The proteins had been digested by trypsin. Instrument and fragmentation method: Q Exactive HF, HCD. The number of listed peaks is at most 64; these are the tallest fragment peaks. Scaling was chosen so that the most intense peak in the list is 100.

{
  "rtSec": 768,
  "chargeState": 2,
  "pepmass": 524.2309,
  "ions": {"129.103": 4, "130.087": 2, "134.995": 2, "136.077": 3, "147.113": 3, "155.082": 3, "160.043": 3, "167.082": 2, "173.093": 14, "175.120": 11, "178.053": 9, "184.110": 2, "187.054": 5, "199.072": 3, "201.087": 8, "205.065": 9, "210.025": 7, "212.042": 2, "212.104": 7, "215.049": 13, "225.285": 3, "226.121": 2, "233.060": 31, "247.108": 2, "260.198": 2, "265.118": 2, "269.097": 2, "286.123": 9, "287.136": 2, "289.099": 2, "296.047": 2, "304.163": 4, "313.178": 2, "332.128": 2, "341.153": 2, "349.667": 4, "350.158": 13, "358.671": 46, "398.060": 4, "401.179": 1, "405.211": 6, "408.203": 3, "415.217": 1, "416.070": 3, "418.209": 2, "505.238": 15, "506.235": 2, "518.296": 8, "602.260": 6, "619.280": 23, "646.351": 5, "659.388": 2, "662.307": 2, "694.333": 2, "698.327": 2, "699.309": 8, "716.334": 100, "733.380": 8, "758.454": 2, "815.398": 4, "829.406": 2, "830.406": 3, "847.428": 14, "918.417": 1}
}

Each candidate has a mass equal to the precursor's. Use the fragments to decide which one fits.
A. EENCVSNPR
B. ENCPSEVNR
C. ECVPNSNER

Option C: ECVPNSNER. The counts of b and y ions that match are 2 for A, 2 for B and 12 for C.

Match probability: 0.99
Ions assigned: 716.334 [y6]; 358.671 [y6++]; 233.060 [b2]; 619.280 [y5]; 505.238 [y4]; 215.049 [b2-H2O]; 350.158 [y6-NH3++]; 175.120 [y1]; 205.065 [a2]; 699.309 [y6-NH3]; 212.104 [internal PN]; 602.260 [y5-NH3]; 815.398 [y7]; 349.667 [y6-H2O++]; 304.163 [y2]; 408.203 [y7++]; 698.327 [y6-H2O]; 332.128 [b3]; 184.110 [internal PN-CO]; 418.209 [y3]; 287.136 [y2-NH3]; 918.417 [y8]; 401.179 [y3-NH3]